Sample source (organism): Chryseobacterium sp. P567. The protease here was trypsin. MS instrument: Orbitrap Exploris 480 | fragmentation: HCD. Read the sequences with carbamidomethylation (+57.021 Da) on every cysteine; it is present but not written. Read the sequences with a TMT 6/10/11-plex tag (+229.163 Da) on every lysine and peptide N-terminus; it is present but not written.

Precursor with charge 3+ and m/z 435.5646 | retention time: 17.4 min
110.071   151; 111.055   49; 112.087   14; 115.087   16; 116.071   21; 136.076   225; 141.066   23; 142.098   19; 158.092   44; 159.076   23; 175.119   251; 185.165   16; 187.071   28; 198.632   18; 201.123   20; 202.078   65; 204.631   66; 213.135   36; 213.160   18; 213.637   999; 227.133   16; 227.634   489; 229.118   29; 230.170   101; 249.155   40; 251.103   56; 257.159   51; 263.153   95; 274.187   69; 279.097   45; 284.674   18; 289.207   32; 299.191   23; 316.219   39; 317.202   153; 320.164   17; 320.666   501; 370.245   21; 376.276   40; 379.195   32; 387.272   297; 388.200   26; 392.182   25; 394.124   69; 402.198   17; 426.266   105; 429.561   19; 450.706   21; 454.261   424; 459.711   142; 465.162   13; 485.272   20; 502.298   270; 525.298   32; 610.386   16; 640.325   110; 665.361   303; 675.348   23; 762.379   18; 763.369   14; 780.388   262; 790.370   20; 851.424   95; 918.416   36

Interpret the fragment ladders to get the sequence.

Converting the precursor at m/z 435.5646 (3+) to neutral mass gives 1303.672 Da.

Take water plus a proton (19.018) as the start and read the y series from the C-terminus:
y1 175.119: +156.101 = R
y2 274.187: +99.068 = V
y3 387.272: +113.085 = L/I
y4 502.298: +115.026 = D
y5 665.361: +163.063 = Y
y6 780.388: +115.027 = D
y7 851.424: +71.036 = A
MH+ exceeds the last y ion by 453.26, corresponding to a gap that could be H + S, after taking off the terminal +229.16

For the b series, read from the N-terminus and start from a proton (1.007):
b1 317.202: +316.195 = S with the terminal +229.16
b2 454.261: +137.059 = H
b3 525.298: +71.037 = A
b4 640.325: +115.027 = D
b6 918.416: +278.091 = a gap that could be D + Y, or F + M, or M + M(+15.99)
What is left from the last b ion to MH+ less water: 368.25 = a gap, not read here

Matched to SHADYDLVR, 1303.672 Da calc. These steps cannot tell L from I.

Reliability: 0.99
Assignments:
| m/z | ion |
|---|---|
| 110.07 | imm. H |
| 112.09 | imm. R-NH3 |
| 136.08 | imm. Y |
| 158.09 | y1-NH3 |
| 159.08 | internal AD-CO |
| 175.12 | y1 |
| 185.17 | internal LV-CO |
| 187.07 | internal AD |
| 201.12 | internal DL-CO |
| 213.16 | internal LV |
| 227.63 | b2(2+) |
| 229.12 | internal DL |
| 230.17 | tag ion |
| 251.10 | internal DY-CO |
| 257.16 | y2-NH3 |
| 263.15 | b3(2+) |
| 274.19 | y2 |
| 279.10 | internal DY |
| 289.21 | a1 |
| 317.20 | b1 |
| 320.67 | b4(2+) |
| 370.25 | y3-NH3 |
| 387.27 | y3 |
| 392.18 | internal YDL |
| 394.12 | internal DYD |
| 402.20 | b5(2+) |
| 426.27 | a2 |
| 429.56 | prec-H2O(3+) |
| 450.71 | b6-H2O(2+) |
| 454.26 | b2 |
| 459.71 | b6(2+) |
| 465.16 | internal ADYD |
| 485.27 | y4-NH3 |
| 502.30 | y4 |
| 525.30 | b3 |
| 640.33 | b4 |
| 665.36 | y5 |
| 762.38 | y6-H2O |
| 763.37 | y6-NH3 |
| 780.39 | y6 |
| 851.42 | y7 |
| 918.42 | b6 |